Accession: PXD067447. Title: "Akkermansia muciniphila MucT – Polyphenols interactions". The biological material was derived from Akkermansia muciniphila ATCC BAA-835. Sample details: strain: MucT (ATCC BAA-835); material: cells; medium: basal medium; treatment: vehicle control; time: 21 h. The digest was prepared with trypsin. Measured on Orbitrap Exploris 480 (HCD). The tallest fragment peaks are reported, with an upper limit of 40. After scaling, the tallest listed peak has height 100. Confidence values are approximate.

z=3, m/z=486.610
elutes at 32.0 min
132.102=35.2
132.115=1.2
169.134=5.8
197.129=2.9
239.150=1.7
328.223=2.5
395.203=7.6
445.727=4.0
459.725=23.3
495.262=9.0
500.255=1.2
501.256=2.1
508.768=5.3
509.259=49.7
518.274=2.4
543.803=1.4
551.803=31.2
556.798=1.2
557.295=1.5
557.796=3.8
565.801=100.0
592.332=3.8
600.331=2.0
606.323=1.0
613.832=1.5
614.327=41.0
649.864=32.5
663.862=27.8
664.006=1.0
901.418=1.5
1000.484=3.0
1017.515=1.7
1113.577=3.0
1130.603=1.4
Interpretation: VRFDRDEVIPVI - almost certain
Formula: C66H108N18O19
Calculated monoisotopic mass: 1456.8038 Da
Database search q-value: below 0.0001
From protein: Nitroreductase (Amuc_1440, B2UKY9)
Position in protein: 204-215
Taxon: Akkermansia muciniphila
Neutral mass: 1456.808 Da
Annotated peaks: 132.10 = y1 | 328.22 = y3 | 518.27 = b4 | 395.20 = b6^2 | 459.73 = b7^2 | 1017.52 = b8 | 509.26 = b8^2 | 1130.60 = b9 | 565.80 = b9^2 | 614.33 = b10^2 | 663.86 = b11^2 | 239.15 = b2-NH3 | 901.42 = b7-NH3 | 1000.48 = b8-NH3 | 1113.58 = b9-NH3 | 556.80 = b9-H2O^2 | 169.13 = int. PV-CO | 197.13 = int. PV | 557.30 = b9-H2O^2 iso1